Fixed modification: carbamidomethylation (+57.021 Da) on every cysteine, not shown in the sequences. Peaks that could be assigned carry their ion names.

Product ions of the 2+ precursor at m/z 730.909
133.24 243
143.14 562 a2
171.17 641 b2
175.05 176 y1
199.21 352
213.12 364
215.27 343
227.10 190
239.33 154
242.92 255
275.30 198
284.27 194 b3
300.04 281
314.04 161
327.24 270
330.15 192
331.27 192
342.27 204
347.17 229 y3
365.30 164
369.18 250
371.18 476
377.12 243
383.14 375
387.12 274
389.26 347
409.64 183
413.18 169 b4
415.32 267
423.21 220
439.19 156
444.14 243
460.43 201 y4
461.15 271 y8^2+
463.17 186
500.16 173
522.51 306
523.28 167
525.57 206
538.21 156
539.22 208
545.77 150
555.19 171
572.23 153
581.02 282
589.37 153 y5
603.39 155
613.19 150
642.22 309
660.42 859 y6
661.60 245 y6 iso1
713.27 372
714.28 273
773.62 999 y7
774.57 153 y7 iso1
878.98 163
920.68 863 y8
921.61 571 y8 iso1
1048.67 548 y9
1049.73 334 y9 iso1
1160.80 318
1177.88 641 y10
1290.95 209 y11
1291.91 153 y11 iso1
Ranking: {"AVLEQFLAELTAR": 0.99}
Modifications: none
Formula: C66H109N17O20
Calculated mass: 1459.8035 Da
Intensity explained: 44%
Cleavages seen: 10 of 12
Protein: Jag-related protein (DR_0246, Q9RXR1)
Protein positions: 47-59
Species: Deinococcus radiodurans
Neutral mass: 1459.803 Da
Stretches of unproven order: A1-V2, T11-A12

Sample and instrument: The peptides result from digestion with trypsin. Tandem mass spectra were obtained by HCD. Expect fragment mass errors of up to 0.5 m/z.